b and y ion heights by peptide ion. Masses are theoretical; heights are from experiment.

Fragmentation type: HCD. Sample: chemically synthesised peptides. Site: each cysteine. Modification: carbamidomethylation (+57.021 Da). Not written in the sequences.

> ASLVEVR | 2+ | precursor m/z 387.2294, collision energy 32
159.076 150 b2
175.119 200 y1
251.653 20 y4^2
272.160 30 b3
274.187 579 y2
403.230 539 y3
502.298 999 y4
615.382 519 y5
702.414 220 y6

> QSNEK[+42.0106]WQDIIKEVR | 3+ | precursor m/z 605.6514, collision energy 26
175.119 40 y1
216.098 60 b2
266.166 20 y4^2
274.187 130 y2
315.148 20 b5^2
322.708 30 y5^2
379.250 60 y6^2
403.230 50 y3
436.764 120 y7^2
459.183 50 b4
500.793 240 y8^2
531.325 110 y4
593.833 999 y9^2
629.289 10 b5
644.409 100 y5
678.885 519 y10^2
743.407 170 y11^2
757.493 40 y6
771.383 10 b12^2
800.428 300 y12^2
843.944 210 y13^2
872.520 100 y7
1000.579 40 y8
1058.454 10 b8
1186.658 20 y9

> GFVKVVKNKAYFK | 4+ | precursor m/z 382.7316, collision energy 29
147.113 210 y1
205.097 210 b2
229.126 10 y3^2
264.644 20 y4^2
294.181 230 y2
304.166 50 b3
328.692 20 y5^2
333.199 30 y8^3
357.894 20 b10^3
366.222 20 y9^3
385.713 130 y6^2
408.920 390 y10^3
432.261 40 b4
441.943 989 y11^3
449.761 410 y7^2
457.245 220 y3
490.966 150 y12^3
499.295 370 y8^2
500.819 20 b9^2
528.282 180 y4
531.329 130 b5
548.829 999 y9^2
612.877 470 y10^2
617.869 20 b11^2
630.397 20 b6
656.377 70 y5
662.411 20 y11^2
770.420 150 y6
898.515 110 y7
997.583 40 y8

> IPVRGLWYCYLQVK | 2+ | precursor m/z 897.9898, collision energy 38
147.113 889 y1
211.144 170 b2
246.181 679 y2
374.240 240 y3
411.753 50 b7^2
466.314 270 b4
487.324 220 y4
493.285 120 b8^2
523.335 150 b5
573.300 340 b9^2
636.419 250 b6
650.387 60 y5
654.832 140 b10^2
711.374 60 b11^2
810.418 80 y6
822.498 599 b7
841.448 80 y13^2
973.481 60 y7
985.562 939 b8
1145.592 849 b9
1308.656 999 b10
1421.740 639 b11
1549.798 360 b12

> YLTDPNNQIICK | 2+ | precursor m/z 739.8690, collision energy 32
147.113 90 y1
277.155 629 b2
307.143 440 y2
378.202 90 b3
420.228 220 y3
493.229 60 b4
493.758 440 y8^2
533.312 110 y4
551.271 20 y9^2
661.370 60 y5
775.413 90 y6
889.456 110 y7
986.509 999 y8
1101.536 210 y9
1202.583 370 y10
1315.667 20 y11

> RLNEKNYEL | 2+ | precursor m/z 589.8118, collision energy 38
132.102 120 y1
270.192 90 b2
321.190 60 b5^2
378.212 430 b6^2
384.235 250 b3
459.743 150 b7^2
513.278 999 b4
524.265 130 b8^2
641.373 889 b5
755.416 639 b6
918.479 80 b7
1047.522 70 b8

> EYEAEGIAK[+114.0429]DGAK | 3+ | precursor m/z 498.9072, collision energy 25
147.113 60 y1
218.150 20 y2
275.171 170 y3
293.113 80 b2
316.672 140 y5^2
352.190 589 y6^2
390.198 270 y4
408.732 150 y7^2
422.156 20 b3
437.243 539 y8^2
493.193 10 b4
501.764 310 y9^2
537.283 909 y10^2
553.262 20 b9^2
601.804 480 y11^2
622.235 10 b5
632.336 330 y5
679.257 90 b6
683.336 60 y12^2
703.373 999 y6
792.341 20 b7
816.457 70 y7
873.479 260 y8
1002.521 40 y9
1073.559 10 y10

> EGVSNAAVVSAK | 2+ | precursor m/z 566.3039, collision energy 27
147.113 60 y1
187.071 340 b2
218.150 70 y2
286.140 170 b3
305.182 450 y3
373.172 50 b4
380.222 20 y8^2
404.250 380 y4
423.738 70 y9^2
473.272 50 y10^2
487.215 10 b5
503.319 330 y5
558.252 30 b6
574.356 659 y6
629.289 10 b7
645.393 619 y7
728.357 10 b8
759.436 430 y8
827.426 10 b9
846.468 999 y9
945.536 70 y10
1002.558 40 y11